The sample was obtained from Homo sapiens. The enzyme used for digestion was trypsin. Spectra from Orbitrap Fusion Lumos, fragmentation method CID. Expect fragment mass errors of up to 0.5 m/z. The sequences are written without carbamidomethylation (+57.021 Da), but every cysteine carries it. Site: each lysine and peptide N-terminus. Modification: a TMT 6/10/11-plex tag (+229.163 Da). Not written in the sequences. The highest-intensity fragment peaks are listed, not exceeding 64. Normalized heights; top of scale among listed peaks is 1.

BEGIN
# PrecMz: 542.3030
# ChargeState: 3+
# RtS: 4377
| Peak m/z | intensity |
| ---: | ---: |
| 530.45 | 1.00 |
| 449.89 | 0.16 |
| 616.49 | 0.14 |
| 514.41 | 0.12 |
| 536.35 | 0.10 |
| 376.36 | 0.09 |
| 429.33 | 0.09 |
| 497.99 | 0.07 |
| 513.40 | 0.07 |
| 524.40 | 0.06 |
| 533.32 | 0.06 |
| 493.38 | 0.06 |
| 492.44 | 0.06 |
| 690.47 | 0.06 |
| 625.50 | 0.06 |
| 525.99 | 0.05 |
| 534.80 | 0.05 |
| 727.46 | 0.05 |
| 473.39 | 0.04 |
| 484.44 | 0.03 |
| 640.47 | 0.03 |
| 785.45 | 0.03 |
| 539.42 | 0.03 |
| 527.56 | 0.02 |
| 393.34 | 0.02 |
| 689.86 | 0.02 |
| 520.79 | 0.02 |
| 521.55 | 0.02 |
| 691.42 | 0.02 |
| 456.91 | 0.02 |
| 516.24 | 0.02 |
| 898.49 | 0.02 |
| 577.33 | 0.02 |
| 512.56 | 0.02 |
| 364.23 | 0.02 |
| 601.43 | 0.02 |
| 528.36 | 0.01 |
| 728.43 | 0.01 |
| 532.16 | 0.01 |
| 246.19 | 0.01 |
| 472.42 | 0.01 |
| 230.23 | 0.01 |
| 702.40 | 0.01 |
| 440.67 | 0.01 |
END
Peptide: TPDGQGLSTYK
How sure: strong, 90%
Close rivals: none
PTMs: only the fixed ones
Calculated mass: 1623.8874 Da
Error: -0.1 ppm
Explained intensity: 27%
Bonds covered: 6 of 10
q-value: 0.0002
Precursor neutral mass: 1623.887 Da
Residues whose order the peaks leave open: T1-G4, Q5-G6
Ion assignments:
mz,ion
616.49,b10-H2O 2+
536.35,precursor-H2O 3+
376.36,y1
513.40,y7 2+
493.38,b8 2+
625.50,b10 2+
534.80,b9-H2O 2+
727.46,y4
484.44,b8-H2O 2+
640.47,y3
785.45,b6
539.42,y2
393.34,b6 2+